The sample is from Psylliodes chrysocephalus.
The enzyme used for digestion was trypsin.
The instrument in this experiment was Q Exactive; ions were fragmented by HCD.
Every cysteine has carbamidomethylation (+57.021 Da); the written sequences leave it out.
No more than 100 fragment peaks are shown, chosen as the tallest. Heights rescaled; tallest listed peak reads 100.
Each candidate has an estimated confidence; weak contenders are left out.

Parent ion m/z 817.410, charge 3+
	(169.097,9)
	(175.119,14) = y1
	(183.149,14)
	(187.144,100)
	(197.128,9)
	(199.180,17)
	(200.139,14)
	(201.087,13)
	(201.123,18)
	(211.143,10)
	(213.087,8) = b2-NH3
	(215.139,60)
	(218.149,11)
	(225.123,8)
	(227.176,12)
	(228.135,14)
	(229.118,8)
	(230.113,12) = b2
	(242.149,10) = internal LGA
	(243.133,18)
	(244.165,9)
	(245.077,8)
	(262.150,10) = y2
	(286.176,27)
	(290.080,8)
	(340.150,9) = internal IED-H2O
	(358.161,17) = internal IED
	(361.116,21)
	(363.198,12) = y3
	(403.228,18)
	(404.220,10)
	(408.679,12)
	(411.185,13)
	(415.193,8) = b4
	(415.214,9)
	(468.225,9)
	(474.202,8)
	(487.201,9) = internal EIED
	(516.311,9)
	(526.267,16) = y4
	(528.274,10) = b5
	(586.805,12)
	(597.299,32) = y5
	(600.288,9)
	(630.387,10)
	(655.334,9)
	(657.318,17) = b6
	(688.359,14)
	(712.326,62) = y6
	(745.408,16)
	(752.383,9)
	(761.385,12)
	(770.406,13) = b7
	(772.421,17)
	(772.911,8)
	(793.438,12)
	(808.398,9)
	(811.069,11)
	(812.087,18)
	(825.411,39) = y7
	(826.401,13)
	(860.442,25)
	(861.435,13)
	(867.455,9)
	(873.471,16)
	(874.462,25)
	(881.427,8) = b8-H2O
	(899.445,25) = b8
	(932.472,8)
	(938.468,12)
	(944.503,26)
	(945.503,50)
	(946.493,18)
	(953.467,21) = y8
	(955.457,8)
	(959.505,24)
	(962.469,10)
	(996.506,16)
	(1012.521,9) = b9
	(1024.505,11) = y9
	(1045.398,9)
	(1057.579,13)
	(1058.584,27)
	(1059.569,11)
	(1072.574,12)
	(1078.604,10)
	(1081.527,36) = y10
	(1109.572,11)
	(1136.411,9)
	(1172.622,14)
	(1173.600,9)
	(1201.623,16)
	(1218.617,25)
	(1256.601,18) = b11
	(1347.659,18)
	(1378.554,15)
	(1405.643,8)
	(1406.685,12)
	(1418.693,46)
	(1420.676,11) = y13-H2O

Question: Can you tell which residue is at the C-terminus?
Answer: R (arginine).

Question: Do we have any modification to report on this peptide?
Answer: Yes. To be listed: deamidation on N17.

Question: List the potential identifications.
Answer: {"TQGQLEIEIEDLGAQLN(deam)AYTSR": 0.99}

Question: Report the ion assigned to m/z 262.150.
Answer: m/z 262.150, ion y2, the last 2 residues (SR), charge 1+.

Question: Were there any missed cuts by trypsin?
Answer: No.

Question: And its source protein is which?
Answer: Mitochondrial-processing peptidase subunit beta (PSYICH_LOCUS8300, A0A9P0CSJ0), residues 104 to 125.